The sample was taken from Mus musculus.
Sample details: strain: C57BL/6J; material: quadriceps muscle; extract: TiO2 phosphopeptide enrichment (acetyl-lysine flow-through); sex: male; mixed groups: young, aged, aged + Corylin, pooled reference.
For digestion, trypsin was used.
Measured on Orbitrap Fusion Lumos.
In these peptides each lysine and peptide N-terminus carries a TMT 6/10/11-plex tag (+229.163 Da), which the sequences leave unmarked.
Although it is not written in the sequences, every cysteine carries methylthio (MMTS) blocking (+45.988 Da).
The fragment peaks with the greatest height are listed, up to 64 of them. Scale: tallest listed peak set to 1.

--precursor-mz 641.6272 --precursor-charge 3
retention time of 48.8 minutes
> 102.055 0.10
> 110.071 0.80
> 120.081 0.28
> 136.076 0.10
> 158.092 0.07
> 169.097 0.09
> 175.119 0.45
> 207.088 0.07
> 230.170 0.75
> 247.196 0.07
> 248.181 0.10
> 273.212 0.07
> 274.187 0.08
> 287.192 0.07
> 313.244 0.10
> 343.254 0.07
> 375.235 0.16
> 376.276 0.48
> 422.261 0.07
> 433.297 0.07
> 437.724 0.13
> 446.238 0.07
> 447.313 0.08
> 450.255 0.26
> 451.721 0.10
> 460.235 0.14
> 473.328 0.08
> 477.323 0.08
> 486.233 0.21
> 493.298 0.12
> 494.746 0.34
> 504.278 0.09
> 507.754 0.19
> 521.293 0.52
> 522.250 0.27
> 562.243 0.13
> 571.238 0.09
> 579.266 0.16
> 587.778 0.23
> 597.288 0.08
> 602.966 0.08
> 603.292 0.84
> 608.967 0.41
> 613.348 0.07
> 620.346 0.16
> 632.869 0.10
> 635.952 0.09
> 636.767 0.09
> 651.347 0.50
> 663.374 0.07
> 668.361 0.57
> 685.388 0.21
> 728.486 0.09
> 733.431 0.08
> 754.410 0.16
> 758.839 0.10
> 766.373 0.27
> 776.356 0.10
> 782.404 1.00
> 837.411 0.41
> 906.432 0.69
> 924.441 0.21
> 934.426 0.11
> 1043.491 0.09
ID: GYAFNHS(+79.97)ADFETVR - 0.99
Mods: phosphorylation on S7; Chemical formula: C80[13C]4H121N21[15N]O28P; Calculated monoisotopic mass: 1921.8563 Da; Precursor mass error: +1.8 ppm; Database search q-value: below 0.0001
Marked peaks:
  102.055 Imm-E
  110.071 Imm-H
  120.081 Imm-F
  136.076 Imm-Y
  158.092 y1-NH3
  175.119 y1
  230.170 tag ion
  274.187 y2
  287.192 b1
  375.235 y3
  422.261 a2
  450.255 b2
  451.721 b6-NH3 2+
  460.235 b6 2+
  493.298 a3
  494.746 b7-H3PO4 2+
  504.278 y4
  521.293 b3
  522.250 y9-H3PO4 2+
  571.238 y9 2+
  579.266 y10-H3PO4 2+
  587.778 b9-H3PO4 2+
  608.967 precursor-H3PO4 3+
  635.952 precursor-NH3 3+
  636.767 b9 2+
  651.347 y5
  668.361 b4
  754.410 a5
  766.373 y6
  776.356 b12-H3PO4 2+
  782.404 b5
  837.411 y7
  906.432 y8-H3PO4
  1043.491 y9-H3PO4